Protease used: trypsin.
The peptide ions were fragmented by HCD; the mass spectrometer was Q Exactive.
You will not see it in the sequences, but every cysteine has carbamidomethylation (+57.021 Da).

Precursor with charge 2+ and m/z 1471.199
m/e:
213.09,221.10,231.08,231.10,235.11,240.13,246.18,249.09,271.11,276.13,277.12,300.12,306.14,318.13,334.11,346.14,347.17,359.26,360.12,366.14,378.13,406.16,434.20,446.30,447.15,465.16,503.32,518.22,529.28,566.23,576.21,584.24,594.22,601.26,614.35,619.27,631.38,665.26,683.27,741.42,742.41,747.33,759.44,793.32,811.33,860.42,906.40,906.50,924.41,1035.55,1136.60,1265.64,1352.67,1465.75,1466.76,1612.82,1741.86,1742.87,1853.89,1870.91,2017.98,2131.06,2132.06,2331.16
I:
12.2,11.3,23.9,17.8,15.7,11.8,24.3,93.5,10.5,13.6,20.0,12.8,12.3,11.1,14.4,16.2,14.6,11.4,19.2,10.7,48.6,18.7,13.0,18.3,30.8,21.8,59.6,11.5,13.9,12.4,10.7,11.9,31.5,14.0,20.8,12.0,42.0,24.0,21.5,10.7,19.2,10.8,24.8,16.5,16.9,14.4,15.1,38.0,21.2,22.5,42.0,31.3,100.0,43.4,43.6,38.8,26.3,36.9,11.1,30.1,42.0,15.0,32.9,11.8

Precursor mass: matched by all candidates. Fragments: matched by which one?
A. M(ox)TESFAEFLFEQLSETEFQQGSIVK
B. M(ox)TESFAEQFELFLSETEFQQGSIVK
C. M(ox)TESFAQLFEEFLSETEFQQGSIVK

C (M(ox)TESFAQLFEEFLSETEFQQGSIVK). b and y ion matches: 16 for A, 17 for B and 23 for C.

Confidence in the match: 0.99
Identified fragments: {"y_2": 246.18, "y_3": 359.26, "y_4": 446.30, "y_5": 503.32, "y_6": 631.38, "y_7": 759.44, "y_8": 906.50, "y_9": 1035.55, "y_10": 1136.60, "y_11": 1265.64, "y_12": 1352.67, "y_13": 1465.75, "y_14": 1612.82, "y_15": 1741.86, "y_16": 1870.91, "y_17": 2017.98, "y_18": 2131.06, "b_2": 249.09, "b_3": 378.13, "b_4": 465.16, "b_6": 683.27, "b_7": 811.33, "b_8": 924.41, "y_6-17": 614.35, "y_7-18": 741.42, "y_7-17": 742.41, "y_16-17": 1853.89, "b_2-18": 231.08, "b_3-18": 360.12, "b_4-18": 447.15, "b_5-18": 594.22, "b_6-64": 619.27, "b_6-18": 665.26, "b_7-64": 747.33, "b_7-18": 793.32, "b_8-64": 860.42, "b_8-18": 906.40, "a_2": 221.10, "internal TE-18": 213.09, "internal TE": 231.10, "internal SF": 235.11, "internal FQ": 276.13, "internal FE": 277.12, "internal TES-18": 300.12, "internal SFA": 306.14, "internal TES": 318.13, "internal FAQ": 347.17, "internal FEE": 406.16, "internal SFAQ": 434.20, "y_13 13C": 1466.76, "y_15 13C": 1742.87, "y_18 13C": 2132.06}